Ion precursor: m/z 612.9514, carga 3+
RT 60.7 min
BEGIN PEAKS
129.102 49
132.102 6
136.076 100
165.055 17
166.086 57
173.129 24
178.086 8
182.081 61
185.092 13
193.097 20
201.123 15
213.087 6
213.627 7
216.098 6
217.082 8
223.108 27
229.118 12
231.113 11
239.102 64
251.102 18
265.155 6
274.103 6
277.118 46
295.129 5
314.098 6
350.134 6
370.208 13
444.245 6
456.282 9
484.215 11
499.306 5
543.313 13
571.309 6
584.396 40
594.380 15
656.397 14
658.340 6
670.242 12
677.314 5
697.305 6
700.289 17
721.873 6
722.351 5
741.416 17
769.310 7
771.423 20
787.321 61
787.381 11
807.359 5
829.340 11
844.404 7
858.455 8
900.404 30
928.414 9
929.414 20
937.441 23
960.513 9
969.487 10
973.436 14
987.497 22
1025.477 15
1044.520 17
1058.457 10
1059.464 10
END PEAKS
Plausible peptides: {"DPSKFFSQLSSEHGGDV": "90%"}
Mods: none | Calculated monoisotopic mass: 1835.8326 Da | Error: -0.1 ppm | Bond coverage: 6 of 16 | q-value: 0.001 | Protein: Interleukin-2 receptor subunit beta (IL2RB, P14784) | Position in protein: 284-300 | Neutral mass: 1835.832 Da
Assigned peaks: a2 = 185.092; b2 = 213.087; y5 = 484.215; b12^2 = 677.314; y7 = 700.289; b6 = 722.351; y8-H2O = 769.310; y8 = 787.321; y9 = 900.404; b8 = 937.441
Probably co-isolated: SIKDVLDSEGY [z=2] - y1 = 182.081; b2 = 201.123; y2 = 239.102; b4 = 444.245; b5 = 543.313; b6 = 656.397; b7 = 771.423; b8 = 858.455; b9 = 987.497; y9 = 1025.477; b10 = 1044.520

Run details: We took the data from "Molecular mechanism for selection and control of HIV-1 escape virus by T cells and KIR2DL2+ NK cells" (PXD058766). Species listed for the study: Homo sapiens and Human immunodeficiency virus 1. Experimental condition: strain: CD4.221-C*12:02; material: B lymphoblastoid cells; treatment: HIV-1 NL4-3 PolV472A infection; genotype: virus Pol V472A mutant; time: 3 days post infection; extract: HLA class I peptides (W6/32 immunoprecipitation); fraction: odd fraction pool. Digestion protocol: none (no protease). Acquisition instrument: Q Exactive HF.